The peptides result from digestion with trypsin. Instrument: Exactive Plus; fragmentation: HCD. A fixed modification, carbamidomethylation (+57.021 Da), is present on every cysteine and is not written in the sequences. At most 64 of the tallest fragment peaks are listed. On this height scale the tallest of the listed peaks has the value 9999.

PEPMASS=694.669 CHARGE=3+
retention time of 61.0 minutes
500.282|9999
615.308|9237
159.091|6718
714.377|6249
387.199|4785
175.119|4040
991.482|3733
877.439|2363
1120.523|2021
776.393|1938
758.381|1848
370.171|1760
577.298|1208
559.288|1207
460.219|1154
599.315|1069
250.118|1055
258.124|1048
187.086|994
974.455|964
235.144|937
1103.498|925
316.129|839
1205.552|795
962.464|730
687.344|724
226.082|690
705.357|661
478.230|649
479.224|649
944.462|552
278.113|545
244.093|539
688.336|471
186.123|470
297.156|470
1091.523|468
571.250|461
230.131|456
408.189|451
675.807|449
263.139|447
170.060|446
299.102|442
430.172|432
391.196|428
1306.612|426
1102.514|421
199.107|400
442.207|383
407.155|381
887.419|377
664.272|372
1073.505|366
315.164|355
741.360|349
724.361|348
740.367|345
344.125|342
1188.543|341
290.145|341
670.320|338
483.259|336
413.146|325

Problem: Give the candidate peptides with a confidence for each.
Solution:
  EGKYVQAWENYVDLPDR: 99%

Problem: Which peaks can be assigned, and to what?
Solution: 500.282 = y(4), 615.308 = y(5), 159.091 = W immonium, 714.377 = y(6), 387.199 = y(3), 175.119 = y(1), 991.482 = y(8), 877.439 = y(7), 1120.523 = y(9), 776.393 = b(7), 758.381 = b(7)-H2O, 370.171 = y(3)-NH3, 577.298 = b(5), 559.288 = b(5)-H2O, 460.219 = b(4)-H2O, 250.118 = internal NY-CO, 258.124 = internal AW, 974.455 = y(8)-NH3, 235.144 = internal YV-CO, 1103.498 = y(9)-NH3, 316.129 = internal WE, 1205.552 = b(10), 962.464 = b(8), 687.344 = b(6)-H2O, 226.082 = internal EN-H2O, 705.357 = b(6), 478.230 = b(4), 944.462 = b(8)-H2O, 278.113 = internal NY, 244.093 = internal EN, 688.336 = b(6)-NH3, 186.123 = internal GK, 297.156 = b(3)-H2O, 1091.523 = b(9), 675.807 = b(11)-H2O^2+, 263.139 = internal YV, 430.172 = internal WEN, 391.196 = internal YVQ, 1306.612 = y(10), 1102.514 = y(9)-H2O, 407.155 = internal ENY, 1073.505 = b(9)-H2O, 315.164 = b(3), 290.145 = y(2), 483.259 = y(4)-NH3

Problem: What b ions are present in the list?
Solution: b3, b4, b5, b6, b7, b8, b9 and b10.

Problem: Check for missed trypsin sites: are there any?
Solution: The count is 1, after K3.